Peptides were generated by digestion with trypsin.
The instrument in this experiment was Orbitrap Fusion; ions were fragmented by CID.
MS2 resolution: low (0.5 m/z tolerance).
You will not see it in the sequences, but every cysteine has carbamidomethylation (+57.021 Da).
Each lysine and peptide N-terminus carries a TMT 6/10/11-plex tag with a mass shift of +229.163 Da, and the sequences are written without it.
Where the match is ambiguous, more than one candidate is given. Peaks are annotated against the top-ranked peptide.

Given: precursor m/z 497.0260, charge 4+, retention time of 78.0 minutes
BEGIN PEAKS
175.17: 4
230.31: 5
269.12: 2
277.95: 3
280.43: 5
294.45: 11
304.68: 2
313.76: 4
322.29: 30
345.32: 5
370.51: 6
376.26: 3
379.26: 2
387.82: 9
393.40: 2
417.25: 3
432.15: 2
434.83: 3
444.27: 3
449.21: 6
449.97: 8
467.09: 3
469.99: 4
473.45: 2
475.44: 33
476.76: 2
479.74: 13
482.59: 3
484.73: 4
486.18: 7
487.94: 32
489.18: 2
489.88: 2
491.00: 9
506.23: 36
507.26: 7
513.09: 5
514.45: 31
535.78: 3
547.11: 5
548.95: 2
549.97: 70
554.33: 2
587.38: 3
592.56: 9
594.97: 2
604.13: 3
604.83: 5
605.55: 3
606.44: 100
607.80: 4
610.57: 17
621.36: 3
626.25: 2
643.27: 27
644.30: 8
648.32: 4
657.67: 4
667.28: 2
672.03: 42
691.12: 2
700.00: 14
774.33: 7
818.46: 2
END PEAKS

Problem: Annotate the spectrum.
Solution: 175.17 y1, 449.21 y3, 506.23 y4, 643.27 y5, 322.29 y5²⁺, 774.33 y6, 387.82 y6²⁺, 444.27 y7²⁺, 479.74 y8²⁺, 700.00 y12²⁺, 587.38 b1, 294.45 b1²⁺, 514.45 b5²⁺, 549.97 b6²⁺, 606.44 b7²⁺, 672.03 b8²⁺, 507.26 y4+i, 644.30 y5+i

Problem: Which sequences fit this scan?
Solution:
* KPTIEALMHGCNR | almost certain

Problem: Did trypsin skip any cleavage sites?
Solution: None.

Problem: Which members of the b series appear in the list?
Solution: b1, b5, b6, b7 and b8.

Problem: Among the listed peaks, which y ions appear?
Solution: y1, y3, y4, y5, y6, y7, y8 and y12.